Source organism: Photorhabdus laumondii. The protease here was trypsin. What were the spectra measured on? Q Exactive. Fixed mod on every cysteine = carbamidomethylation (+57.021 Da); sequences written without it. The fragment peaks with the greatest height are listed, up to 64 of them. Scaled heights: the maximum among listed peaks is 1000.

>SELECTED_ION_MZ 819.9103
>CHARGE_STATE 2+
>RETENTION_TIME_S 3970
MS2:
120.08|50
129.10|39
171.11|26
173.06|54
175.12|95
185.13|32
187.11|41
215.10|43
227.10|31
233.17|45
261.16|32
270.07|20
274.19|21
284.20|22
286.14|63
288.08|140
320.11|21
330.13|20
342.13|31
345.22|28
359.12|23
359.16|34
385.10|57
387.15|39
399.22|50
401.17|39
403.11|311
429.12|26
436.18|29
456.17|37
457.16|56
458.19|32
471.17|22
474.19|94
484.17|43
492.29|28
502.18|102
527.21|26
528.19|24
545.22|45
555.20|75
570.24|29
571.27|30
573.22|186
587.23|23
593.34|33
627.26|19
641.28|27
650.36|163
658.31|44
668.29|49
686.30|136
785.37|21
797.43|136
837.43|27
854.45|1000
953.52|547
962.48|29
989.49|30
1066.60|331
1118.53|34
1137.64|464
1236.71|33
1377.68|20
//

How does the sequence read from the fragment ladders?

Precursor (2+) at m/z 819.9103: neutral mass 1637.806 Da.

Take water plus a proton (19.018) as the start and read the y series from the C-terminus:
y1 175.12: +156.10 = R
y2 274.19: +99.07 = V
y3 345.22: +71.03 = A
y4 492.29: +147.07 = F
y5 593.34: +101.05 = T
y6 650.36: +57.02 = G
y7 797.43: +147.07 = F
y8 854.45: +57.02 = G
y9 953.52: +99.07 = V
y10 1066.60: +113.08 = L/I
y11 1137.64: +71.04 = A
y12 1236.71: +99.07 = V
From the end of the y ladder to the whole peptide (MH+): 402.10 = an unread stretch

Beginning at a proton (1.007), read the b ions from the N-terminus:
b2 173.06: +172.05 = a gap that may be D + G (this step gives no order)
b3 288.08: +115.02 = D
b4 403.11: +115.03 = D
b5 502.18: +99.07 = V
b6 573.22: +71.04 = A
b7 686.30: +113.08 = L/I
b8 785.37: +99.07 = V

The steps fix (172.05 Da)DDVALVGFGTFAVR, where a mass stands for residues that they leave open. Read L as L or I.

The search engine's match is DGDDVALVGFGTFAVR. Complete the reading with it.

DG accounts for the 172.05 gap (calc. 172.048).
The peptide's calculated mass is 1637.805 Da.

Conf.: 99%
Ions assigned: 175.12 -> y1, 274.19 -> y2, 345.22 -> y3, 492.29 -> y4, 593.34 -> y5, 650.36 -> y6, 797.43 -> y7, 854.45 -> y8, 953.52 -> y9, 1066.60 -> y10, 1137.64 -> y11, 1236.71 -> y12, 173.06 -> b2, 288.08 -> b3, 403.11 -> b4, 502.18 -> b5, 573.22 -> b6, 686.30 -> b7, 785.37 -> b8, 837.43 -> y8-NH3, 270.07 -> b3-H2O, 385.10 -> b4-H2O, 484.17 -> b5-H2O, 555.20 -> b6-H2O, 668.29 -> b7-H2O, 474.19 -> a5, 545.22 -> a6, 658.31 -> a7, 171.11 -> int(VA), 185.13 -> int(AL), 187.11 -> int(DV-CO), 215.10 -> int(DV), 284.20 -> int(VAL), 286.14 -> int(DVA), 330.13 -> int(DDV), 387.15 -> int(GDDV), 399.22 -> int(DVAL), 401.17 -> int(DDVA), 120.08 -> immonium F